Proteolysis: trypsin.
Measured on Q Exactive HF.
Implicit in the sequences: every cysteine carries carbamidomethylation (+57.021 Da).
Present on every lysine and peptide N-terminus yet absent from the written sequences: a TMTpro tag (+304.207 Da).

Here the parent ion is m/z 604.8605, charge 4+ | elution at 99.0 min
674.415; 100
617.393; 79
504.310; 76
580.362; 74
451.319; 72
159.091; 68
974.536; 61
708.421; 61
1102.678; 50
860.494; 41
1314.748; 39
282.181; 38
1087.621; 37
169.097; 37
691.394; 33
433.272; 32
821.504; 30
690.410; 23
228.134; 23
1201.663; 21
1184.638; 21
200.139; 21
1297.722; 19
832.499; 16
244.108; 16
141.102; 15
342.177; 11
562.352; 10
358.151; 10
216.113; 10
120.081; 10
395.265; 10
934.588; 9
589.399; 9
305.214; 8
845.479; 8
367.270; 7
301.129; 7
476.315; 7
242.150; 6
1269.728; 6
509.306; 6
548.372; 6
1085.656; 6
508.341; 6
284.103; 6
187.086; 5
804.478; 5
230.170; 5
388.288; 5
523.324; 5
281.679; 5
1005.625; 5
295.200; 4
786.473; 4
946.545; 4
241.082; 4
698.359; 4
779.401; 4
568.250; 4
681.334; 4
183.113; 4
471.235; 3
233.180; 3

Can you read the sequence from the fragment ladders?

For the precursor at m/z 604.8605 in charge state 4+, the neutral mass is 2415.413 Da.

y series, read from the C-terminus, beginning at water plus a proton (19.018):
y1 451.319: +432.301 = K(+304.21)
y2 580.362: +129.043 = E
y3 708.421: +128.059 = Q
y4 821.504: +113.083 = L/I
y5 934.588: +113.084 = L/I
y6 1005.625: +71.037 = A
y7 1102.678: +97.053 = P
From the final y ion to the full peptide (MH+): 1313.74 = an unread stretch

b series (read from the N-terminus; start 1.007, a proton):
b1 433.272: +432.265 = Q with the terminal +304.21
b2 504.310: +71.038 = A
b3 617.393: +113.083 = L/I
b4 674.415: +57.022 = G
b5 860.494: +186.079 = W
b6 974.536: +114.042 = N
b7 1087.621: +113.085 = L/I
b8 1201.663: +114.042 = N
b9 1314.748: +113.085 = L/I

The peptide that matches is QAIGWNINIPALLQEK, with a calculated mass of 2415.414 Da. The ladders do not distinguish L from I.

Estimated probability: 0.99
Peak identities: 451.319 y1 | 580.362 y2 | 708.421 y3 | 821.504 y4 | 934.588 y5 | 1005.625 y6 | 1102.678 y7 | 433.272 b1 | 504.310 b2 | 617.393 b3 | 674.415 b4 | 860.494 b5 | 974.536 b6 | 1087.621 b7 | 1201.663 b8 | 1314.748 b9 | 562.352 y2-18 | 281.679 y2-18^2 | 690.410 y3-18 | 691.394 y3-17 | 804.478 y4-17 | 1085.656 y7-17 | 1184.638 b8-17 | 1297.722 b9-17 | 476.315 a2 | 589.399 a3 | 832.499 a5 | 946.545 a6 | 141.102 PA-28 internal | 169.097 PA internal | 200.139 NI-28 internal | 216.113 GW-28 internal | 228.134 NI internal | 242.150 LQ internal | 244.108 GW internal | 282.181 IPA internal | 301.129 WN internal | 342.177 NIN internal | 358.151 GWN internal | 395.265 IPAL internal | 471.235 IGWN internal | 523.324 PALLQ internal | 159.091 imm W | 305.214 intact tag